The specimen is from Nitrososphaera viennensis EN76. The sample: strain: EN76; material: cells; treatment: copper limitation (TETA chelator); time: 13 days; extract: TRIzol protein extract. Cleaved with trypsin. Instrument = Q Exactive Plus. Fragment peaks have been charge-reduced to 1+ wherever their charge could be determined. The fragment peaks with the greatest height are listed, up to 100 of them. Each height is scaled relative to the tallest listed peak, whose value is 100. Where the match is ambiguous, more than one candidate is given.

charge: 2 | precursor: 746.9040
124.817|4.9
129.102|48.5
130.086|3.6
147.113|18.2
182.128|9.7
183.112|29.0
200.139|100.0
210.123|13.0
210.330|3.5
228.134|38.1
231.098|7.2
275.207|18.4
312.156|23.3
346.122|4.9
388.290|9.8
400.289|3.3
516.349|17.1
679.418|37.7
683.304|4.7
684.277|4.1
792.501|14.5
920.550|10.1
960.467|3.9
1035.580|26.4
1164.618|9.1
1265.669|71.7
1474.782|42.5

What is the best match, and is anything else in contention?
* QVTEDQIYGALKK, firm

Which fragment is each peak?
| m/z | ion |
|---|---|
| 147.113 | y1 |
| 275.207 | y2 |
| 388.290 | y3 |
| 516.349 | y5 |
| 679.418 | y6 |
| 792.501 | y7 |
| 920.550 | y8 |
| 1035.580 | y9 |
| 1164.618 | y10 |
| 1265.669 | y11 |
| 228.134 | b2 |
| 129.102 | y1-H2O |
| 130.086 | y1-NH3 |
| 210.123 | b2-H2O |
| 312.156 | b3-NH3 |
| 683.304 | b6-H2O |
| 684.277 | b6-NH3 |
| 200.139 | a2 |
| 231.098 | int TE |
| 346.122 | int TED |

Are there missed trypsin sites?
1, C-terminal to K12.